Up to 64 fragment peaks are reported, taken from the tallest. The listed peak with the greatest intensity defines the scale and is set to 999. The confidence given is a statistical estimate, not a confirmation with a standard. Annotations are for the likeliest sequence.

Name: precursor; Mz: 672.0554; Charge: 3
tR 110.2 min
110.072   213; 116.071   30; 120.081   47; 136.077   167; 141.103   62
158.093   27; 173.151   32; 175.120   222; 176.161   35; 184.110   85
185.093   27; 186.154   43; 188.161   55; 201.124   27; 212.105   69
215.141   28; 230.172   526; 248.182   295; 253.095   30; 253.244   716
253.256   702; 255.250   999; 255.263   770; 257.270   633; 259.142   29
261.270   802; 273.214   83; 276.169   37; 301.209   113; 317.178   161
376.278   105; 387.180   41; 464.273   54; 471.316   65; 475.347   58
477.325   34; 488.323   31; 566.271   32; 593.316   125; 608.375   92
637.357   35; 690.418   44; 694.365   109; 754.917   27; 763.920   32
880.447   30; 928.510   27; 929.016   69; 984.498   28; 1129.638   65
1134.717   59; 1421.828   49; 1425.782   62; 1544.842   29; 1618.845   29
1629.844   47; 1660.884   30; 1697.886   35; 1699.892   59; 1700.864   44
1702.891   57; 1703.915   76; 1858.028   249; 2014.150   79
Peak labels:
y(1) +R	175.12
y(2) +T	276.17
y(4) +VL	488.32
y(6) +TT	690.42
y(8) +SK[+229.1629]	1134.72
y(10) +TW	1421.83
b(1) +[+229.1629]-A	301.21
b(2) +Y	464.27
b(3) +E	593.32
b(4) +T	694.37
b(5) +W	880.45
b(8) +SK[+229.1629]T	1425.78
b(9)^2+ +T	763.92
y(1)-17	158.09
y(2)-17	259.14
b(9)-18^2+	754.92
a(1)	273.21
p	2014.15
Imm-Y	136.08
cleaved tag	230.17
Peptide call: [+229.1629]-AYETWSK[+229.1629]TTVLTR (0.90)
Bond coverage: 10 of 12
Protein match: Aldehyde dehydrogenase domain-containing protein (MGAL_10B070901, A0A8B6EUV2)

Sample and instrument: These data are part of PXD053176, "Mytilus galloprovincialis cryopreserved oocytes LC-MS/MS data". The sample was sourced from Mytilus galloprovincialis. Recorded for this sample: material: oocytes; multiplexed conditions: seawater control, DMSO 1.5 M, ethylene glycol 1.5 M, each cryoprotectant with flash freezing or monitored slow freezing; fraction: 8. Protease used: trypsin. Instrument of acquisition: LTQ Orbitrap Elite.